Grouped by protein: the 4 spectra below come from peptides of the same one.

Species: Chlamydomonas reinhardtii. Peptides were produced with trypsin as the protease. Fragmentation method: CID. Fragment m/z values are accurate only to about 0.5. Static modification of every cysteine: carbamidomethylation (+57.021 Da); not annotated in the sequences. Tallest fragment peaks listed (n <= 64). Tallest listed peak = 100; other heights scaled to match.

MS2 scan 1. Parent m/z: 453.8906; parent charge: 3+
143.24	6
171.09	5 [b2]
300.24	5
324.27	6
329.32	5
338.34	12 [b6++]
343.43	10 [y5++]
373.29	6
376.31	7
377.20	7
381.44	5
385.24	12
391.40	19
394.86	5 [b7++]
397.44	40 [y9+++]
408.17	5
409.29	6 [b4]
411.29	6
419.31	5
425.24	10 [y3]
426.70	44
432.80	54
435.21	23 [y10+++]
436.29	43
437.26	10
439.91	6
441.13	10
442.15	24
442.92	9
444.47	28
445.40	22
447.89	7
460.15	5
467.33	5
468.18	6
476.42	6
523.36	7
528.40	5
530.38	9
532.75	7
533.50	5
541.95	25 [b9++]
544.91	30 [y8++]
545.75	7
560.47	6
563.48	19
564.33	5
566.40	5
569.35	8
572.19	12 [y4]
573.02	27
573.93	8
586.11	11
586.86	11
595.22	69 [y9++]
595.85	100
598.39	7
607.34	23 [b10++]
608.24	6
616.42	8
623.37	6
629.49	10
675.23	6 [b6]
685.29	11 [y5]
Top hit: GLTHEHLM[Oxidation]FMK
Match probability: 85%
Alternatives: GLTHEHLMFM[Oxidation]K (confidence 10%)
Too few site-determining ions to place the modification firmly.

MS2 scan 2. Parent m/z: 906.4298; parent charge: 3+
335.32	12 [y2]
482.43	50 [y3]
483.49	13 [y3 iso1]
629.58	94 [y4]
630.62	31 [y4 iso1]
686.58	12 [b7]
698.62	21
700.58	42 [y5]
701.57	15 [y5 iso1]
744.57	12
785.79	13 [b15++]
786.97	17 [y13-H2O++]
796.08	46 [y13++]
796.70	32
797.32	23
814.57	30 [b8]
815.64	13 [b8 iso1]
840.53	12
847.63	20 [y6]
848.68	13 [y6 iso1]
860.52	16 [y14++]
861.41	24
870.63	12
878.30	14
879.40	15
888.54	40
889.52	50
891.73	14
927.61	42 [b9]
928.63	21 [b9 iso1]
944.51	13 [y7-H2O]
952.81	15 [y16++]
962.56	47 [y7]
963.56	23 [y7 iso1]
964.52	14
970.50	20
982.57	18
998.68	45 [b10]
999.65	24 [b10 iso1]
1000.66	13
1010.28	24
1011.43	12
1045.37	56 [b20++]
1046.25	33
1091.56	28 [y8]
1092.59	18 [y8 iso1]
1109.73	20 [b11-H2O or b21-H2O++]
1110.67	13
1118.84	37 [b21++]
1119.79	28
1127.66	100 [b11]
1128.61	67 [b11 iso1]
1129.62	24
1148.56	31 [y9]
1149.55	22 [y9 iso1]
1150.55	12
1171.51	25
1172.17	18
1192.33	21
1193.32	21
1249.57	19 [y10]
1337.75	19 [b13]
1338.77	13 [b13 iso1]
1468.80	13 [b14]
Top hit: LFGPEAAQIAEPLMTGEDFAFFCR
Match probability: 99%

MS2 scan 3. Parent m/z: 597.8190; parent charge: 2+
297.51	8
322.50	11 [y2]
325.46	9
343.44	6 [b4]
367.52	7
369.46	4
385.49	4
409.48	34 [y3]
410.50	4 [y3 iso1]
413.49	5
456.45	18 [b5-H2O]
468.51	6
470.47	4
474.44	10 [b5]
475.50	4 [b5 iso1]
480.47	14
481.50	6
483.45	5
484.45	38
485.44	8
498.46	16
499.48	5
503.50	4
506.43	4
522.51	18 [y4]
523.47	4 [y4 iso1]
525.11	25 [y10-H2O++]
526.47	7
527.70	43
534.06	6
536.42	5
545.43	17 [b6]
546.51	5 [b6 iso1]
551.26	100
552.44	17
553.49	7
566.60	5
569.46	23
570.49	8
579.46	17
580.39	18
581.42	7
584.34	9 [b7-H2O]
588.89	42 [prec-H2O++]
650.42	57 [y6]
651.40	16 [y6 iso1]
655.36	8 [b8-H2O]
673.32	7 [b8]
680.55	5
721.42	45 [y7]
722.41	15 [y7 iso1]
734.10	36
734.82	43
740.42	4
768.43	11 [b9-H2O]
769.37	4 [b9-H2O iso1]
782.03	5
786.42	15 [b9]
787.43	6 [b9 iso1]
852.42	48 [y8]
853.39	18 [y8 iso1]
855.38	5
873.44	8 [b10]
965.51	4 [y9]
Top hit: AGTIMAGALSFR
Match probability: 99%

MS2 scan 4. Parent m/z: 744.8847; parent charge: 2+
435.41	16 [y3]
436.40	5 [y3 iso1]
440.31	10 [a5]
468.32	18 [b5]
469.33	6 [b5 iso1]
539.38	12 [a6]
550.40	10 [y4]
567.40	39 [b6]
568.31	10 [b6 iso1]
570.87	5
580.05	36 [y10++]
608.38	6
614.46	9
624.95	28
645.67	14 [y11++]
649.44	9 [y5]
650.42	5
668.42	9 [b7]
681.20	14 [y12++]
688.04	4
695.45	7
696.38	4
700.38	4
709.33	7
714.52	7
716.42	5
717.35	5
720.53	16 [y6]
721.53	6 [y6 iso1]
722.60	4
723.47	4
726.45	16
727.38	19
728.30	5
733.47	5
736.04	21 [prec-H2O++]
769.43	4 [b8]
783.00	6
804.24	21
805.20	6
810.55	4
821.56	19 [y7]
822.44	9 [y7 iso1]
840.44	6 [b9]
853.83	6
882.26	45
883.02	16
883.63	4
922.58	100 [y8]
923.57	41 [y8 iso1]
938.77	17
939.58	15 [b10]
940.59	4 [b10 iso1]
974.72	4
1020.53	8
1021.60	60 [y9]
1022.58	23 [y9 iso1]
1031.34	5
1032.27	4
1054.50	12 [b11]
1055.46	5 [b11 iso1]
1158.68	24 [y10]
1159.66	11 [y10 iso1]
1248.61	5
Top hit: GAAMHVTTAVDFLR
Match probability: 99%

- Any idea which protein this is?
  Peptidase M20 dimerisation domain-containing protein (CHLRE_17g728100v5, A0A2K3CQS1).

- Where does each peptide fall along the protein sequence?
  AGTIMAGALSFR (211-222), GLTHEHLMFMK (294-304), LFGPEAAQIAEPLMTGEDFAFFCR (354-377), GAAMHVTTAVDFLR (414-427).

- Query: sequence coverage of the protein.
  61 of 477 residues (13%).